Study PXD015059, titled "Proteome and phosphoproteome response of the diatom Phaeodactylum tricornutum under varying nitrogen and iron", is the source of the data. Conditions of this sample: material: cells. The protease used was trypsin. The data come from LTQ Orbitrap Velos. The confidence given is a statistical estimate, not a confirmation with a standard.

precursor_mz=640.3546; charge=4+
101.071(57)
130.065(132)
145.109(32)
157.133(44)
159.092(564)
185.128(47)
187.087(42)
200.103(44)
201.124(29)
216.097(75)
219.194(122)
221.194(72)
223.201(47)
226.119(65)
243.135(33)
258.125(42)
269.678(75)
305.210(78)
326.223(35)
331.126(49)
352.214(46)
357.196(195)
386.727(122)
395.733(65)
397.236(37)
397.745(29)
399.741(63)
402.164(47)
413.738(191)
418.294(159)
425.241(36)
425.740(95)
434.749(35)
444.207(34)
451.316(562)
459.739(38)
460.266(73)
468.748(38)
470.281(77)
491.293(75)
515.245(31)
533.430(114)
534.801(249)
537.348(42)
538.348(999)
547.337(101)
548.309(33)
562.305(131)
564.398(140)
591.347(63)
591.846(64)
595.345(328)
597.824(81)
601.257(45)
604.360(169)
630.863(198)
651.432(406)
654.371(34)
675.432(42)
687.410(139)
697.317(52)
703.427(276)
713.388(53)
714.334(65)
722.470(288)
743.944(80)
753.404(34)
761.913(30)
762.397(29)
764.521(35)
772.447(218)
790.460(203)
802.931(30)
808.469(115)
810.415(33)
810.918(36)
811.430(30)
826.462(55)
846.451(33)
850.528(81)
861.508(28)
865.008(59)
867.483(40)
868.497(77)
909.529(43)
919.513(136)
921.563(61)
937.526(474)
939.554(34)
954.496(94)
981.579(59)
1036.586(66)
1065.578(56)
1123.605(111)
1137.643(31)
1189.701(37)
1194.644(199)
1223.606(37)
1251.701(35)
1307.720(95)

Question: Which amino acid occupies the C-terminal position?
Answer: Lysine, written K.

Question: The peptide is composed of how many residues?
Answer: It contains 18 residues.

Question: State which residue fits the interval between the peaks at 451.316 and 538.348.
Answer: The observed gap, 87.032, agrees with the residue mass of serine (S), 87.032.

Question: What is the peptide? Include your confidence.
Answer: [+304.2054]-IEGVSFWALNTDAQALSK[+304.2054] (0.99)

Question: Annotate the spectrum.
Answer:
101.071 immonium Q
157.133 int(AL-CO)
159.092 immonium W
185.128 int(AL)
200.103 int(AQ)
201.124 int(LS)
216.097 int(NT)
258.125 int(WA)
269.678 y2++
305.210 intact tag
326.223 y3++
331.126 int(NTD)
418.294 b1+
444.207 int(LNTD)
451.316 y1+
538.348 y2+
547.337 b2+
604.360 b3+
651.432 y3+
675.432 a4+
703.427 b4+
722.470 y4+
772.447 b5-H2O+
790.460 b5+
802.931 y12-NH3++
850.528 y5+
909.529 a6+
919.513 b6-H2O+
921.563 y6+
937.526 b6+
1036.586 y7+
1123.605 b7+
1137.643 y8+
1194.644 b8+
1307.720 b9+